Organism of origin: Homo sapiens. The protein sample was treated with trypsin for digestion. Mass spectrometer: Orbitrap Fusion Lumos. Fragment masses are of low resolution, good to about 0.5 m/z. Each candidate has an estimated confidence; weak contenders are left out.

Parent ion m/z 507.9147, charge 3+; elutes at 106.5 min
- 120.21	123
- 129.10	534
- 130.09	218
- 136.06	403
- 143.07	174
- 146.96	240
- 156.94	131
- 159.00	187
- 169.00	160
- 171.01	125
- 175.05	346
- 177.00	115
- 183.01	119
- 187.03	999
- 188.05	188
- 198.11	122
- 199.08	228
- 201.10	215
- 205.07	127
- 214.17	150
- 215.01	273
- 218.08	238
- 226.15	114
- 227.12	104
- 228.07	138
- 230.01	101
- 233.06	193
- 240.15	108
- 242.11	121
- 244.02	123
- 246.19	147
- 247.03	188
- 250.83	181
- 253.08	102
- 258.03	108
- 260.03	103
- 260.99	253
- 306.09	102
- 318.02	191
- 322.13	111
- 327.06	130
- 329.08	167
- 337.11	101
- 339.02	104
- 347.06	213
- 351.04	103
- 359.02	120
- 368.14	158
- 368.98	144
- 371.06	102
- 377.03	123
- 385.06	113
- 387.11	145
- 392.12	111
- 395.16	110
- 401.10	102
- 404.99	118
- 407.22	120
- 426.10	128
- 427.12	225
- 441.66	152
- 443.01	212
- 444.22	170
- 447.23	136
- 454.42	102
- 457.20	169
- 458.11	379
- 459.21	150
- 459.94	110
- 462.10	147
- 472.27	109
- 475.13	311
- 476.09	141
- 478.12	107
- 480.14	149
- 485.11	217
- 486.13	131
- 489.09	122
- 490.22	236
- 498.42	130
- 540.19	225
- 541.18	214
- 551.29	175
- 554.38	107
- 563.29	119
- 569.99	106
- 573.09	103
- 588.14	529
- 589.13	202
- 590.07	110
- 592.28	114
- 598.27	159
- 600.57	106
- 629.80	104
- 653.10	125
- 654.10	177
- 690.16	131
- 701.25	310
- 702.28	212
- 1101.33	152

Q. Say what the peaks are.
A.
- y1 +K, 146.96
- y2 +A, 218.08
- y3 +E, 347.06
- y4 +Q, 475.13
- y6 +LI, 701.25
- b2 +DV, 215.01
- b7, 690.16
- y1-18, 129.10
- y3-18, 329.08
- y4-17, 458.11
- a2, 187.03
- a3, 318.02
- y5 or b11^2+, 588.14
- y4-17 isotope, 459.21

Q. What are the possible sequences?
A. DVMEGSAMLIQEAK, 99%

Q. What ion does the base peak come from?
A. Identity of m/z 187.03: a2 - the first 2 residues (DV), charge 1+, minus CO.

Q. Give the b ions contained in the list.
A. b2 and b7.